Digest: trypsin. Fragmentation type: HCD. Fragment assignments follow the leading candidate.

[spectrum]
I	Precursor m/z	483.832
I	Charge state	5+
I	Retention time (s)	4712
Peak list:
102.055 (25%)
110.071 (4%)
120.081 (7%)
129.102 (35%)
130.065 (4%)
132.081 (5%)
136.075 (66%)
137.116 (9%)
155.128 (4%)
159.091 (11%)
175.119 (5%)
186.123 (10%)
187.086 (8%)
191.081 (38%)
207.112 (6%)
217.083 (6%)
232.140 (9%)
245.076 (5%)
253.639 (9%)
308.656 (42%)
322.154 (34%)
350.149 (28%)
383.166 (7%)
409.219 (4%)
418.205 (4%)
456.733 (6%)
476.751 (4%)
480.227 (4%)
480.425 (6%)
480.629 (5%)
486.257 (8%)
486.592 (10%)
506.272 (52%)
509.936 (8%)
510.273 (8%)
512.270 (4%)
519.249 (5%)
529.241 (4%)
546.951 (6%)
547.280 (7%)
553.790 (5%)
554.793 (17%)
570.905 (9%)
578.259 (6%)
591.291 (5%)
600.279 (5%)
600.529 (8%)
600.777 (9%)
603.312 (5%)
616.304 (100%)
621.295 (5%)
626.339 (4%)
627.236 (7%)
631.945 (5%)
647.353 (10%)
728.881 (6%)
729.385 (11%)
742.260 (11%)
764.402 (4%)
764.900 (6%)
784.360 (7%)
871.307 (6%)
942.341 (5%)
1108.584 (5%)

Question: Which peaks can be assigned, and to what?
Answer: y1 175.119, y3 409.219, y4 506.272, y4^2+ 253.639, y5 621.295, y6 784.360, y7^2+ 456.733, y9 1108.584, y9^2+ 554.793, y11^2+ 647.353, y12^2+ 728.881, y12^3+ 486.257, y13^2+ 764.402, y13^3+ 509.936, y15^3+ 591.291, b4 529.241, b3-17 383.166, b5-17 627.236, b6-17 742.260, b7-17 871.307, b8-17 942.341, p-18^5+ 480.227, p-17^5+ 480.425, int(PVKYD) 603.312, imm E 102.055, imm F 120.081, imm Y 136.075, p-17^5+ iso1 480.629, y12^3+ iso1 486.592, y13^3+ iso1 510.273, y13^2+ iso1 764.900

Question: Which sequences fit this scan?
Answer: QRDEDDEAYGKPVKYDPSFR (high)

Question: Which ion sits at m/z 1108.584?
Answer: Ion: y9. m/z: 1108.584. Corresponds to the last 9 residues (PVKYDPSFR), charge 1+.

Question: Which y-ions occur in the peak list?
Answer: y1, y3, y4, y5, y6, y7, y9, y11, y12, y13 and y15.

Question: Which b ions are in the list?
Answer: b4.